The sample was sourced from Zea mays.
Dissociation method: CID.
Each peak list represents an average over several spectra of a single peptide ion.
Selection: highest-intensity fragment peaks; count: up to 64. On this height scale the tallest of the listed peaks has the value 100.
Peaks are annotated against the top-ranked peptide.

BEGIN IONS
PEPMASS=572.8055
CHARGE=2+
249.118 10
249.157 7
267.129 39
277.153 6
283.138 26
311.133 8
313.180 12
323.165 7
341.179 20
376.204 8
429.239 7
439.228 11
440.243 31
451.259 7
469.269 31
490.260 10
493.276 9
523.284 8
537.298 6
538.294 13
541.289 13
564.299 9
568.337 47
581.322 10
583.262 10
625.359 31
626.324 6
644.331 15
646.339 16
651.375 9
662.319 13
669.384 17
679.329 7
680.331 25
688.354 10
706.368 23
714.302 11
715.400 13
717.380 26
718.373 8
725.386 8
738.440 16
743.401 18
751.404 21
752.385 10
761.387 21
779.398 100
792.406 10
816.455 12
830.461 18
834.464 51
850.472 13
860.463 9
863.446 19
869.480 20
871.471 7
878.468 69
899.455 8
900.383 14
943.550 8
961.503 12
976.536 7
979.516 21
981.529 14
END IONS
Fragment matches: y2 (267.129), y7 (706.368), y8 (834.464), y9 (981.529), b2 (311.133), b3 (439.228), b6 (680.331), b7 (779.398), b8 (878.468), b9 (979.516), b9++ (490.260), y2-H2O (249.118), y7-H2O (688.354), y8-H2O (816.455), b6-H2O (662.319), b7-H2O (761.387), b8-H2O (860.463), b9-H2O (961.503), a2 (283.138), a7 (751.404), a8 (850.472), int PGSV (341.179), int PGSVV (440.243), int PGSVVT (541.289)
Top hit: YFKPGSVVTF
Probability correct: 99%
Intensity explained: 53%; Order taken from the database: P4-S6